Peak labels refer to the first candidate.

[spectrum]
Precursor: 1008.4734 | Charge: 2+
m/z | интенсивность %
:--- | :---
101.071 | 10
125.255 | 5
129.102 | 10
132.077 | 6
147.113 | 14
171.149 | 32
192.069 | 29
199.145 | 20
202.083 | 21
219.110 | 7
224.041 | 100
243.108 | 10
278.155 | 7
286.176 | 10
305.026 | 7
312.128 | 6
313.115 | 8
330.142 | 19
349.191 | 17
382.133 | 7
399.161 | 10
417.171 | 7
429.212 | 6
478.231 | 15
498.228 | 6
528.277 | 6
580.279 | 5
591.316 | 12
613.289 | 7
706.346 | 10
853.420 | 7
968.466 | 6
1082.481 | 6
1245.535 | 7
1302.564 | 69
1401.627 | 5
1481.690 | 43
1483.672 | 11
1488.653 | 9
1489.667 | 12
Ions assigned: 101.071 [Imm-Q], 129.102 [y1-H2O], 147.113 [y1], 171.149 [a2], 199.145 [b2], 202.083 [internal-SN], 243.108 [internal-NQ], 278.155 [y2], 286.176 [b3], 312.128 [internal-SNQ-H2O], 330.142 [internal-SNQ], 349.191 [y3], 417.171 [internal-SNQS], 429.212 [internal-VSNQ], 478.231 [y4], 528.277 [b5], 591.316 [y5], 706.346 [y6], 853.420 [y7], 1082.481 [y9], 1245.535 [y10], 1302.564 [y11], 1401.627 [y12], 1488.653 [y13], 1489.667 [y13 13C]
Rank 1: VVSNQSVGYDNFDIEAMK
Confidence in the match: 0.99
Calculated mass: 2014.9306 Da; Matched intensity: 57%; Backbone bonds with an ion: 14 of 17; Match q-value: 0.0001; Protein match: Probable 2-ketogluconate reductase (yvcT, O32264); Taxon: Bacillus subtilis; Residues the ladder does not order: N4-Q5, D10-N11

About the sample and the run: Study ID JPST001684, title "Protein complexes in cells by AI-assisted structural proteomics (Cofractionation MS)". This sample is of Bacillus subtilis subsp. subtilis str. 168 origin. Sample details: strain: 168. Protease: trypsin. MS used: Q Exactive.